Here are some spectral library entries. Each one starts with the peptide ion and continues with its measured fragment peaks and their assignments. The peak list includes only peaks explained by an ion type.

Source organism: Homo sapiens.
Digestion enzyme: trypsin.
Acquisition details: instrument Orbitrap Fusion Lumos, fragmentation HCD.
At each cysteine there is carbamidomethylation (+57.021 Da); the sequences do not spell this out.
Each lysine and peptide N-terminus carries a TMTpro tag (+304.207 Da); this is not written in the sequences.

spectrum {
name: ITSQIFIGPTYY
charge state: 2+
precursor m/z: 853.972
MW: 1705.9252
MZ|height|ion
1164.70|151|b8
1107.67|314|b7
1079.68|74|a7
994.59|1000|b6
966.59|126|a6
847.52|941|b5
819.53|140|a5
734.44|960|b4
716.43|103|b4-H2O
706.44|81|a4
606.38|111|b3
600.27|99|y5
588.37|40|b3-H2O
543.24|132|y4
519.35|172|b2
446.19|28|y3
428.18|29|y3-H2O
419.19|77|GPTY internal
418.30|318|b1
390.30|74|a1
362.17|35|PTY internal
345.14|239|y2
344.16|68|PTY-H2O internal
305.21|92|tag ion
265.12|54|TY internal
256.13|222|GPT internal
247.11|42|TY-H2O internal
238.12|326|GPT-H2O internal
237.12|94|TY-CO internal
199.11|84|PT internal
182.08|27|y1
181.10|127|PT-H2O internal
171.11|80|IG internal
155.08|34|GP internal
136.08|326|immonium Y
120.08|238|immonium F
}
Estimated probability: 99%